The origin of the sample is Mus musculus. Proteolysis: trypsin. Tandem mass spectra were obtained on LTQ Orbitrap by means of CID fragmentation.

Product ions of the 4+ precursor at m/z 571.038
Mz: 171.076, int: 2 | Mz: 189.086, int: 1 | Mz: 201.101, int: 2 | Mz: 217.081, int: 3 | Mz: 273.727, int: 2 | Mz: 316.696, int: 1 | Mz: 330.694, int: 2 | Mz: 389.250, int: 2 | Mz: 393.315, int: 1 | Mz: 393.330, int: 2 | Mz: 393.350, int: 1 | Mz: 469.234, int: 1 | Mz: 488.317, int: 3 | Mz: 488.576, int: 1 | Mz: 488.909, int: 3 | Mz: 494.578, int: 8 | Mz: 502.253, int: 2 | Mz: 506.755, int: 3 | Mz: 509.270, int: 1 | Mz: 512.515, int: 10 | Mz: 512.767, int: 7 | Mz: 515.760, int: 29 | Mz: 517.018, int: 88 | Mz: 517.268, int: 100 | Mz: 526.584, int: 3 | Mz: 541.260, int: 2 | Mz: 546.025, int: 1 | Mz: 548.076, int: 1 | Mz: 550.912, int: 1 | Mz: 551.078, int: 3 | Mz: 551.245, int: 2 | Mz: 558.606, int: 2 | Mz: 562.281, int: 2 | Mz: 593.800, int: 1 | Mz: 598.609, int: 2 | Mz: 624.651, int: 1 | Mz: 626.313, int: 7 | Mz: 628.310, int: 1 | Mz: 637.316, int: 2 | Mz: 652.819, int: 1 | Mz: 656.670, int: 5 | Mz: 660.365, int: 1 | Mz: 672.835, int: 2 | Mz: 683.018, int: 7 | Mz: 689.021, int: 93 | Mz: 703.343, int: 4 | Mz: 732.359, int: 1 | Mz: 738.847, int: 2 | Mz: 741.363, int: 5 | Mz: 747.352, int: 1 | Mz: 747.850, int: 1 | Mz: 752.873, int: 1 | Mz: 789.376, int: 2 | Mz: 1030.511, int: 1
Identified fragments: y3 389.250; y4 488.317; y6 660.365; y10 1030.511; y10(2+) 515.760; y12(2+) 652.819; y14(2+) 752.873; y14(3+) 502.253; y18(3+) 656.670; y19(3+) 689.021; y19(4+) 517.018; b2 217.081; b11(2+) 626.313; b13(2+) 703.343; b13(3+) 469.234; b15(3+) 541.260; b17(3+) 598.609; y10-H2O(2+) 506.755; a2 189.086; y19(4+)+i 517.268
Shortlist: {"TDPPKTHVTHHPGSEGDVTLR": "90%"}
Backbone bonds with an ion: 9 of 20
From protein: H-2 class I histocompatibility antigen, Q10 alpha chain (H2-Q10, P01898)
Location: 206-226
Species: Mus musculus
Neutral mass: 2280.123 Da